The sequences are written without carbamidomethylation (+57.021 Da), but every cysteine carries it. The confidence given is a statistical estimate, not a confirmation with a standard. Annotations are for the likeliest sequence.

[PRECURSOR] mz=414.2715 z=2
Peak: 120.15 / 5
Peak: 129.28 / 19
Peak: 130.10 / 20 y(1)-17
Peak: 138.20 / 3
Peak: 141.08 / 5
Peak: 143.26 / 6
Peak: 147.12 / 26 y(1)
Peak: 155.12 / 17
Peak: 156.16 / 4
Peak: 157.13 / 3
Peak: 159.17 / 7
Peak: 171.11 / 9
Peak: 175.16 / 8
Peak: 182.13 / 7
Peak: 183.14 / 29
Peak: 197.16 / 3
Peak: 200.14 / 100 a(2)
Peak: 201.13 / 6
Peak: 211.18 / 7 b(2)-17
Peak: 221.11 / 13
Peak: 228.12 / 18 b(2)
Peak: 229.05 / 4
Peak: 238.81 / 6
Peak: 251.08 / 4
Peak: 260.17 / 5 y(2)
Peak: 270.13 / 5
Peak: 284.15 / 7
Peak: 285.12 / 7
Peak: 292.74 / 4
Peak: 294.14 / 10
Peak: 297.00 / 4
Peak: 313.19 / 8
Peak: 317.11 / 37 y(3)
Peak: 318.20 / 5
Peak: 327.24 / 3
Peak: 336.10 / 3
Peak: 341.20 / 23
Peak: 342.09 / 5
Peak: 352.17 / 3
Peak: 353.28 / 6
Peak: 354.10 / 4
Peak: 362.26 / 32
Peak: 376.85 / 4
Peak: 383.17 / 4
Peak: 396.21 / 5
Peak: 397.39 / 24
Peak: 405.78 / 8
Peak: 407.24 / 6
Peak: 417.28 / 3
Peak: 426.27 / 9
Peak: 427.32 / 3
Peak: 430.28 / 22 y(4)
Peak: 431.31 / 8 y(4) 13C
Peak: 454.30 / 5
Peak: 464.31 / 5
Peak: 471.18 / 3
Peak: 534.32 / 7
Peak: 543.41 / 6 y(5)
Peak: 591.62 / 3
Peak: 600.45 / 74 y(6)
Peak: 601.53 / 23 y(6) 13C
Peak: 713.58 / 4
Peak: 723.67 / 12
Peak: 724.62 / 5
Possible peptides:
* NLGLIGIK (prob. 99%)
Chemical formula: C38H70N10O10
Error: +1.0 ppm
Backbone bonds with an ion: 6 of 7
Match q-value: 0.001

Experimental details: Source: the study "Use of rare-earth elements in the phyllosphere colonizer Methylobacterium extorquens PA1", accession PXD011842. Sample from Methylorubrum extorquens PA1. Conditions of this sample: strain: PA1; material: bacterial cells. Protein cleavage by trypsin. Recorded with HCD fragmentation (instrument: Orbitrap Fusion). The fragment scans are low resolution (about ±0.5 m/z).